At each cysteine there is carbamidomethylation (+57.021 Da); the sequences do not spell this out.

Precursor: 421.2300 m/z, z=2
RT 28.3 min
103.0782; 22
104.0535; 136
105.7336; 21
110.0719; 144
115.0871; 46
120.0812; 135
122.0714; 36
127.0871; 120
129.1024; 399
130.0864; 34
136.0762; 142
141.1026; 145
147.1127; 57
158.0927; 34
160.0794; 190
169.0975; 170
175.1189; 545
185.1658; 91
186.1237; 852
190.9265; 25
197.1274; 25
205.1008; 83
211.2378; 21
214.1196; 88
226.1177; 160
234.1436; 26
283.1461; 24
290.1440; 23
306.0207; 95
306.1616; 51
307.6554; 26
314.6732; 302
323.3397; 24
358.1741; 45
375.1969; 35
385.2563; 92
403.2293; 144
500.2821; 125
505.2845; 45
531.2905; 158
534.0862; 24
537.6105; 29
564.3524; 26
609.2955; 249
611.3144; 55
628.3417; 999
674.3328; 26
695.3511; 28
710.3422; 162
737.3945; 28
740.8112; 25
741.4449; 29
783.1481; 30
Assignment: NVPQIDR (99%)
Formula: C35H60N12O12 | Calculated mass: 840.4454 Da | Cleavages seen: 5 of 6 | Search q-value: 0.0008 | Protein's organism: Homo sapiens | Measured neutral mass: 840.445 Da
Fragment annotation: 175.1189: y1 +R | 290.1440: y2 +D | 403.2293: y3 +I | 531.2905: y4 +Q | 628.3417: y5 +P | 314.6732: y5 2+ | 214.1196: b2 +NV | 158.0927: y1-NH3 | 611.3144: y5-NH3 | 306.1616: y5-NH3 2+ | 186.1237: a2 | 197.1274: int VP | 226.1177: int PQ

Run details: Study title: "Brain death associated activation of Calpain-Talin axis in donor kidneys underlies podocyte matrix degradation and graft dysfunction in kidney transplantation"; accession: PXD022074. The sample was sourced from Homo sapiens. Sample conditions: run type: fraction series; material: kidney cortex biopsy, pooled; fraction: gel slice 06. Digestion: trypsin. Analysis was carried out on Q Exactive HF.